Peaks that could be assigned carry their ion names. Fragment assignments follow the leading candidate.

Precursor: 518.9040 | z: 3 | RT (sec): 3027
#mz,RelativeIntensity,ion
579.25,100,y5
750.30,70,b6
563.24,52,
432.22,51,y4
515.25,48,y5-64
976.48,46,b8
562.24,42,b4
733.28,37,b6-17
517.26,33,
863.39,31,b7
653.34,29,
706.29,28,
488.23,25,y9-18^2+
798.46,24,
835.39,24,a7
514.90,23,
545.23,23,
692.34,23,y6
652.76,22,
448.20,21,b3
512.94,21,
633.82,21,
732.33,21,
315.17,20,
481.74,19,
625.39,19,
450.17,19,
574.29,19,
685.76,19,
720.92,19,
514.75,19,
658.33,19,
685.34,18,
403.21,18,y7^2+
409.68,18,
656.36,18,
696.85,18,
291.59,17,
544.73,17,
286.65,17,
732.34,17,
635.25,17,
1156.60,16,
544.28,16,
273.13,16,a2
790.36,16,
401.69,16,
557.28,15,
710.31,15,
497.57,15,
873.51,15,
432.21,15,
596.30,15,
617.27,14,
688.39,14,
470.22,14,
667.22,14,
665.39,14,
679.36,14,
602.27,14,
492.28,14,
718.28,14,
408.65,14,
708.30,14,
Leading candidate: YHFNMGLLM[Oxidation]GEAR
How sure: 99%
Formula: C68H103N19O19S2 | Mass error: -14.0 ppm | Share of listed intensity explained: 37% | Cleavages seen: 6 of 12 | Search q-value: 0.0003 | From protein: Glutamine--tRNA ligase (QARS1, P47897) | Residues: 142-154 | Observed mass: 1553.690 Da

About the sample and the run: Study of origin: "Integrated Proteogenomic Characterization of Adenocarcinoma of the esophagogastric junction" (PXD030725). The sample analysed here came from Homo sapiens. Experimental condition: material: esophagogastric junction tissue. The protease here was trypsin. Data were collected on autoflex.